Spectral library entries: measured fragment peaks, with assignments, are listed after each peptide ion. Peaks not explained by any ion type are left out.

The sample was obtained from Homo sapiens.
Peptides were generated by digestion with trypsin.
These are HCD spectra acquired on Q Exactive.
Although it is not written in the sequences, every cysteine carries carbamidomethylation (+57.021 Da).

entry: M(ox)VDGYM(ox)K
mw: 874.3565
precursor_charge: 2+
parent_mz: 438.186
masses: [129.102, 130.086, 136.076, 147.113, 219.116, 230.150, 247.111, 294.148, 336.118, 406.186, 450.235, 514.232, 518.223, 565.261, 629.259, 664.328, 728.327]
heights: [82, 26, 24, 35, 100, 18, 13, 28, 17, 39, 22, 30, 15, 66, 62, 14, 13]
assignment: ["y1-H2O", "y1-NH3", "imm(Y)", "y1", "a2", "y2-CH4SO", "b2", "y2", "internal DGY", "p-CH4SO^2+", "y4-CH4SO", "y4", "b5-CH4SO", "y5-CH4SO", "y5", "y6-CH4SO", "y6"]
Chance of being right: 99%

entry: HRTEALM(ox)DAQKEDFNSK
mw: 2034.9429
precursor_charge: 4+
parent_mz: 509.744
masses: [101.071, 110.072, 120.081, 129.102, 130.086, 147.113, 234.145, 240.134, 258.145, 262.632, 298.151, 354.693, 428.211, 485.724, 489.241, 493.743, 493.993, 495.255, 521.242, 524.257, 533.760, 595.294, 610.282, 708.378, 739.324, 867.420]
heights: [15, 18, 22, 100, 26, 35, 20, 21, 13, 16, 33, 36, 24, 73, 23, 35, 27, 18, 16, 16, 15, 49, 28, 31, 39, 28]
assignment: ["imm(Q)", "imm(H)", "imm(F)", "y1-H2O", "y1-NH3", "y1", "y2", "internal KE-H2O", "internal KE", "b4^2+", "b5^2+", "b6^2+", "b7^2+", "b8^2+", "y8-H2O^2+", "p-CH4SO^4+", "p-CH4SO^4+ isotope", "y4", "b9^2+", "b4", "y9^2+", "b5", "y5", "b6", "y6", "y7"]
Chance of being right: 99%

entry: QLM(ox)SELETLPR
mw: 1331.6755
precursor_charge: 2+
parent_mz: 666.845
masses: [101.071, 175.119, 214.155, 224.139, 242.149, 272.172, 372.158, 385.256, 486.302, 615.345, 657.838, 728.428, 857.474, 944.503, 1027.540, 1091.538]
heights: [20, 50, 100, 37, 36, 51, 64, 18, 32, 53, 90, 76, 34, 100, 67, 46]
assignment: ["a1", "y1", "a2", "b2-H2O", "b2", "y2", "b3-NH3", "y3", "y4", "y5", "p-H2O^2+", "y6", "y7", "y8", "y9-CH4SO", "y9"]
Chance of being right: 99%

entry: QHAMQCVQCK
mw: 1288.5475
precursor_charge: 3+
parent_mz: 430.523
masses: [101.071, 104.053, 110.071, 129.102, 130.086, 133.043, 147.113, 248.114, 249.098, 266.125, 289.097, 298.634, 307.143, 319.151, 320.135, 337.162, 417.191, 418.174, 435.201, 450.191, 451.174, 468.201, 534.270, 578.250, 579.233, 596.259, 694.301, 805.331]
heights: [47, 17, 65, 47, 23, 60, 36, 24, 50, 32, 20, 15, 78, 26, 69, 77, 77, 100, 42, 25, 26, 47, 64, 17, 30, 25, 42, 15]
assignment: ["a1", "imm(M)", "imm(H)", "y1-H2O", "y1-NH3", "imm(C(cam))", "y1", "b2-H2O", "b2-NH3", "b2", "internal QC", "b5^2+", "y2", "b3-H2O", "b3-NH3", "b3", "y3-H2O", "y3-NH3", "y3", "b4-H2O", "b4-NH3", "b4", "y4", "b5-H2O", "b5-NH3", "b5", "y5", "y6-NH3"]
Chance of being right: 99%

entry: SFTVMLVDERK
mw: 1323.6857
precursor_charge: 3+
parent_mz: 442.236
masses: [104.053, 120.081, 129.102, 147.113, 173.128, 201.123, 207.113, 235.107, 332.163, 432.256, 445.741, 545.800, 547.282, 646.350, 759.434, 890.474]
heights: [8, 38, 17, 7, 53, 27, 100, 12, 8, 26, 13, 7, 28, 34, 32, 48]
assignment: ["imm(M)", "imm(F)", "y1-H2O", "y1", "internal TV-CO", "internal TV", "a2", "b2", "internal TVM", "y3", "y7^2+", "y9^2+", "y4", "y5", "y6", "y7"]
Chance of being right: 99%